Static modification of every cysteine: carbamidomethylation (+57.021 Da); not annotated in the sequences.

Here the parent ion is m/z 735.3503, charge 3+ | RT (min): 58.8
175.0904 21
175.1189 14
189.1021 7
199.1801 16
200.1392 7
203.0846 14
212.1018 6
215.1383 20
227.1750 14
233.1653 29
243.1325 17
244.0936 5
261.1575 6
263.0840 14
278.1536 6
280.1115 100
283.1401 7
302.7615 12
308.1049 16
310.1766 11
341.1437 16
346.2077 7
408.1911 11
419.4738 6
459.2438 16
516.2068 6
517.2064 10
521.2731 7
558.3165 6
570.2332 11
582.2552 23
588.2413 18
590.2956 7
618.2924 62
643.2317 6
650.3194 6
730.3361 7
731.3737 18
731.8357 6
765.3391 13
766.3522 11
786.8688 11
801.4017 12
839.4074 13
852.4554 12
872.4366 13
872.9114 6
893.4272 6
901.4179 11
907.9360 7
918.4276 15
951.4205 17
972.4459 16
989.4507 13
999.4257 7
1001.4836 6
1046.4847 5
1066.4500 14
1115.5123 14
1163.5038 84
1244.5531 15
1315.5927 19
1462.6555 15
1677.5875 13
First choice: AMLSGPGQFAENEANEVHFR (90%)
Mods: none
Chemical formula: C95H142N28O31S
Precursor mass error: +7.9 ppm
Matched intensity: 22%
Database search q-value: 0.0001
Protein: Elongin-C (EloC, Q7JWD6)
Location: 49-68
Species: Drosophila melanogaster
Matched peaks: 175.1189 (y1) | 459.2438 (y3) | 558.3165 (y4) | 801.4017 (y6) | 872.4366 (y7) | 1001.4836 (y8) | 1115.5123 (y9) | 1244.5531 (y10) | 1315.5927 (y11) | 1462.6555 (y12) | 731.8357 (y12 2+) | 872.9114 (y15 2+) | 901.4179 (y16 2+) | 203.0846 (b2) | 786.8688 (y13-H2O 2+) | 175.0904 (a2) | 212.1018 (internal-GPG) | 283.1401 (internal-PGQ)

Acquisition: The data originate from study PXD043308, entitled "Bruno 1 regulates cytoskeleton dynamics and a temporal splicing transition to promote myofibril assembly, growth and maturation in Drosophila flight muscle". Sample: Drosophila melanogaster. The protease here was trypsin. Mass spectrometer Q Exactive HF, fragmentation HCD.